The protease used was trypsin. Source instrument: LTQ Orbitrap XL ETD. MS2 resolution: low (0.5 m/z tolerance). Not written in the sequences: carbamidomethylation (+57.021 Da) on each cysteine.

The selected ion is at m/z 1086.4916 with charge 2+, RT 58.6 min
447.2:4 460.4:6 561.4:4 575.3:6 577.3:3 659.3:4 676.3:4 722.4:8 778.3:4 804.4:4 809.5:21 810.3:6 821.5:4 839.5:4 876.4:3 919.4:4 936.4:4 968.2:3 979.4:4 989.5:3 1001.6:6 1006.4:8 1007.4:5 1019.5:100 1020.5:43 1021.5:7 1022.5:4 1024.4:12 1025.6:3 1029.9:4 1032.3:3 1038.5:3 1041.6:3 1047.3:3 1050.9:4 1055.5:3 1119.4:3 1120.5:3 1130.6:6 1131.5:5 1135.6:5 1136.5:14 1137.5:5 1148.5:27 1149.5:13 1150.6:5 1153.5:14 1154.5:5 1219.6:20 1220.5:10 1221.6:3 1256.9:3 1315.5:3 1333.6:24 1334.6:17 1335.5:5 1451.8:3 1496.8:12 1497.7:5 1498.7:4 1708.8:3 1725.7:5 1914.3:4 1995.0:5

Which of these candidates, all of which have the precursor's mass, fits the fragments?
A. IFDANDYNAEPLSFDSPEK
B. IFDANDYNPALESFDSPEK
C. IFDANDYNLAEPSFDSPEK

(A)

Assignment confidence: secure
Matched peaks: 460.4: y4, 575.3: y5, 722.4: y6, 809.5: y7, 1019.5: y9, 1148.5: y10, 1219.6: y11, 1333.6: y12, 1496.8: y13, 1725.7: y15, 1029.9: y18++, 447.2: b4, 561.4: b5, 676.3: b6, 839.5: b7, 1024.4: b9, 1153.5: b10, 1001.6: y9-H2O, 1130.6: y10-H2O, 1315.5: y12-H2O, 1708.8: y15-NH3, 659.3: b6-NH3, 821.5: b7-H2O, 936.4: b8-NH3, 1006.4: b9-H2O, 1135.6: b10-H2O, 1136.5: b10-NH3, 810.3: y7 isotope, 1020.5: y9 isotope, 1025.6: b9 isotope, 1137.5: b10-NH3 isotope, 1149.5: y10 isotope, 1154.5: b10 isotope, 1220.5: y11 isotope, 1334.6: y12 isotope, 1497.7: y13 isotope